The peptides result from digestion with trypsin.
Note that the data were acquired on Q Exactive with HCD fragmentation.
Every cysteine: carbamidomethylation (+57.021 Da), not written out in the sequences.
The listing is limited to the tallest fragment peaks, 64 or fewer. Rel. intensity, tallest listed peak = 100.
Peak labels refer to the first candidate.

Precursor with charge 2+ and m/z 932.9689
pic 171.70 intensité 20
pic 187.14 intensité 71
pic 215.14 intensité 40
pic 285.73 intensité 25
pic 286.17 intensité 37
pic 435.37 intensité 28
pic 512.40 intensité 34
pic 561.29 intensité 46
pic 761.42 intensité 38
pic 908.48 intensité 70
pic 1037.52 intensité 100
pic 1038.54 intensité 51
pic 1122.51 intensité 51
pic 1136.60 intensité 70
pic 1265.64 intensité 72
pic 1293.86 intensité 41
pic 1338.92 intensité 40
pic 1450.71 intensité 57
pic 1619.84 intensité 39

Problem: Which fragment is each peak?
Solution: 561.29 [y5]; 761.42 [y7 +TV]; 908.48 [y8 +F]; 1037.52 [y9 +E]; 1136.60 [y10 +V]; 1265.64 [y11 +E]; 1450.71 [y13 +GQ]; 215.14 [b2 +TL]; 286.17 [b3 +A]; 187.14 [a2]

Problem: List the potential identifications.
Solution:
1. TLAEGQEVEFTVTQGQK (99%)

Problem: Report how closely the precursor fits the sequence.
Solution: Calc. m/z 932.9680, error +1.0 ppm.

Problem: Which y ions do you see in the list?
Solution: y5, y7, y8, y9, y10, y11 and y13.

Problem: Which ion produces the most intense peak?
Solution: The peak at m/z 1037.52 is y9: the last 9 residues (EFTVTQGQK), charge 1+.